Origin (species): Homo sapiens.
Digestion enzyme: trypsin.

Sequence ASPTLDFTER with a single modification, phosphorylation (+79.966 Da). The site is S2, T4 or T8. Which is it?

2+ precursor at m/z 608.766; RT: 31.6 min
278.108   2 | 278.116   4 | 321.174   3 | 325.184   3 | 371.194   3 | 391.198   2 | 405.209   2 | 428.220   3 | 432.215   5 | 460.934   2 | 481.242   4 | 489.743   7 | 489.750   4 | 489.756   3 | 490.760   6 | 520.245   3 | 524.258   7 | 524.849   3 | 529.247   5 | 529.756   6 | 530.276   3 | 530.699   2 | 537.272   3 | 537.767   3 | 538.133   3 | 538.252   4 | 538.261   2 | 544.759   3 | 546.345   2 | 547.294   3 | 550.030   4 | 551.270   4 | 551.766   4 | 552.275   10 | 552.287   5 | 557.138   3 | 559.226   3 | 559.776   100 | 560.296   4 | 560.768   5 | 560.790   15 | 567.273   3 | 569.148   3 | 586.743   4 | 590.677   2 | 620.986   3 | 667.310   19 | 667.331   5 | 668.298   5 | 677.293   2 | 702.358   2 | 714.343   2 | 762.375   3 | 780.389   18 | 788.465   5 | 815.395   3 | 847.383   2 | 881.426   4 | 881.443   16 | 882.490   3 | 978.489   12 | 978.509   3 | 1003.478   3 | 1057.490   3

Position of the modification: S2. Written out: AS[Phospho]PTLDFTER. Fits S2, not T4: y8 2+ at 489.750, y7 at 881.443 and y8 at 978.489. There is a fit between y5 at 667.310, y6 at 780.389 and y7 at 881.443 and S2, and none between y5 at 667.310, y6 at 780.389 and y7 at 881.443 and T8.

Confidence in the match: 0.99
Identified fragments:
405.209 → y3
432.215 → y7-H2O 2+
481.242 → y8-NH3 2+
489.750 → y8 2+
524.258 → y9-H3PO4 2+
552.275 → y4
559.776 → p-H3PO4 2+
567.273 → b6-H3PO4
667.310 → y5
714.343 → b7-H3PO4
762.375 → y6-H2O
780.389 → y6
815.395 → b8-H3PO4
881.443 → y7
978.489 → y8